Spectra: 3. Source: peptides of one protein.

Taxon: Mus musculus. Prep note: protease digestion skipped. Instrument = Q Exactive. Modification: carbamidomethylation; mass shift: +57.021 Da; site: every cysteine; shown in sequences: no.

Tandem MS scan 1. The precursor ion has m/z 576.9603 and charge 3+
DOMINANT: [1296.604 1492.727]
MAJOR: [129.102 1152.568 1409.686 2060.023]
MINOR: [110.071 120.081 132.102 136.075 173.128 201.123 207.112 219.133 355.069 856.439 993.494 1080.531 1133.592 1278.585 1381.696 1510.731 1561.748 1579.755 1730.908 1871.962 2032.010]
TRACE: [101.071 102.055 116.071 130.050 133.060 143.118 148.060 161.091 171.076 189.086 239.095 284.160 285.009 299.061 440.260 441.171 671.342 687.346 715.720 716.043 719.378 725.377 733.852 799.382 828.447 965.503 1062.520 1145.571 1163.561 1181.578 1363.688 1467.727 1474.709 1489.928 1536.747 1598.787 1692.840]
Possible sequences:
1. LRFQSSHHSTDITSL [secure]
Peak annotations:
132.102: y1
219.133: y2
719.378: b6
856.439: b7
993.494: b8
1080.531: b9
1181.578: b10
1296.604: b11
1409.686: b12
1510.731: b13
799.382: b14++
201.123: y2-H2O
1062.520: b9-H2O
1163.561: b10-H2O
1278.585: b11-H2O
1492.727: b13-H2O
1579.755: b14-H2O
828.447: a7
965.503: a8
1381.696: a12
161.091: internal-ST-CO
171.076: internal-ST-H2O
189.086: internal-ST
441.171: internal-HSTD
101.071: imm Q
110.071: imm H
120.081: imm F

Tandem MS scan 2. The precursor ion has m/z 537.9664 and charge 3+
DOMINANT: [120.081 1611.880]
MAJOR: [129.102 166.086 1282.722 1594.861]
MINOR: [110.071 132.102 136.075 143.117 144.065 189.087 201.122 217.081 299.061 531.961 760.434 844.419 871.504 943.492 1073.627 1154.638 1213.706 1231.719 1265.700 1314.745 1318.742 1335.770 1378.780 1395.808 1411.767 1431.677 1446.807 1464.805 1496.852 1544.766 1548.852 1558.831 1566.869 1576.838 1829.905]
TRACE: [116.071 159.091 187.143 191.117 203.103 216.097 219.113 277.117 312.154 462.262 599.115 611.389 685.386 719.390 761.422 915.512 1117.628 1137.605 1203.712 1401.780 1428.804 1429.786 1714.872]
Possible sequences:
1. DTIKNLVRKYSQF [secure]
Peak annotations:
166.086: y1
1154.638: y9
1282.722: y10
1395.808: y11
1496.852: y12
217.081: b2
685.386: b6
1231.719: b10
1318.742: b11
1446.807: b12
277.117: y2-NH3
1137.605: y9-NH3
1265.700: y10-NH3
1378.780: y11-NH3
312.154: b3-H2O
1213.706: b10-H2O
1428.804: b12-H2O
1429.786: b12-NH3
189.087: a2
1203.712: a10
531.961: prec-H2O+++
1611.880: prec
120.081: imm F
136.075: imm Y

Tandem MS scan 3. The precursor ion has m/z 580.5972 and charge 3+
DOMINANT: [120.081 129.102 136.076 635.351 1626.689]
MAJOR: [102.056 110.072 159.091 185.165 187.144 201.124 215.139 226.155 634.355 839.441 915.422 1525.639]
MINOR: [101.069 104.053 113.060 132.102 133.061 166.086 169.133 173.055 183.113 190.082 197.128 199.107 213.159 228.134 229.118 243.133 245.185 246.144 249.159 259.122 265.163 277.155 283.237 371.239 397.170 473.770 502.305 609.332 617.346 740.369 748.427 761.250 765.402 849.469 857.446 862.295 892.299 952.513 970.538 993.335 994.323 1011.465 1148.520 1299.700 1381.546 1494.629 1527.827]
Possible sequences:
1. ITDDFHDMMPKYLN [secure]
Peak annotations:
133.061: y1
246.144: y2
634.355: y5
765.402: y6
1011.465: y8
1148.520: y9
1525.639: y12
1626.689: y13
215.139: b2
1494.629: b12
228.134: y2-H2O
229.118: y2-NH3
197.128: b2-H2O
187.144: a2
502.305: internal-PKYL
104.053: imm M
110.072: imm H
120.081: imm F
136.076: imm Y

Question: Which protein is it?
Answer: Endoplasmin (Hsp90b1, P08113).

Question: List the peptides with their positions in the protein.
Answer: DTIKNLVRKYSQF (262-274), ITDDFHDMMPKYLN (418-431), LRFQSSHHSTDITSL (510-524).

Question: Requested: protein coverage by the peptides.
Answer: 5% coverage, from 42 of 802 residues.